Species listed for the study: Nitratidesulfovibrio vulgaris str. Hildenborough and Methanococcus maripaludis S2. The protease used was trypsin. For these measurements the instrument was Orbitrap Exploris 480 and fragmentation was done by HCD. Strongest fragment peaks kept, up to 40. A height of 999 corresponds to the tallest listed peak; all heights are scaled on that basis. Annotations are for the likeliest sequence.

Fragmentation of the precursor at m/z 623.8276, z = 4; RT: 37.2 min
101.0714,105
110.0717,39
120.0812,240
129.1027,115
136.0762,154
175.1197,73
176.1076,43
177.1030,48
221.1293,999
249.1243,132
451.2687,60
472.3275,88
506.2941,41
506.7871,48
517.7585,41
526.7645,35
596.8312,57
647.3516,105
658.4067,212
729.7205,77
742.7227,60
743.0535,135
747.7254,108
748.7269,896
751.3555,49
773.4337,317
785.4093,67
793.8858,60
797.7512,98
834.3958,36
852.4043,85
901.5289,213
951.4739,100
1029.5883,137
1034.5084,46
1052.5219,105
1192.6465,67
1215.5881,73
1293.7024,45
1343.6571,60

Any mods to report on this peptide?
Negative.

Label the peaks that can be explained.
ion	m/z
y1 +R	175.1197
y4 +AII	472.3275
y5 +W	658.4067
y6 +D	773.4337
y7 +K	901.5289
y7++	451.2687
y8 +Q	1029.5883
y9 +Y	1192.6465
y9++	596.8312
y10 +T	1293.7024
y10++	647.3516
y18+++	729.7205
y19+++ +G	748.7269
y20+++ +F	797.7512
b2 +TF	249.1243
b8	852.4043
y8-H2O++	506.2941
y8-NH3++	506.7871
b8-H2O	834.3958
a2	221.1293
imm. Q	101.0714
imm. F	120.0812
imm. Y	136.0762

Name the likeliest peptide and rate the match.
TFGGADRFFTVTYQKDWAIIR
Conf.: high
Runners-up: none

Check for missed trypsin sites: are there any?
Missed after R7 and K15; count 2.

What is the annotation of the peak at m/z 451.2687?
The signal at m/z 451.2687 is annotated y7++: the last 7 residues (KDWAIIR), charge 2+.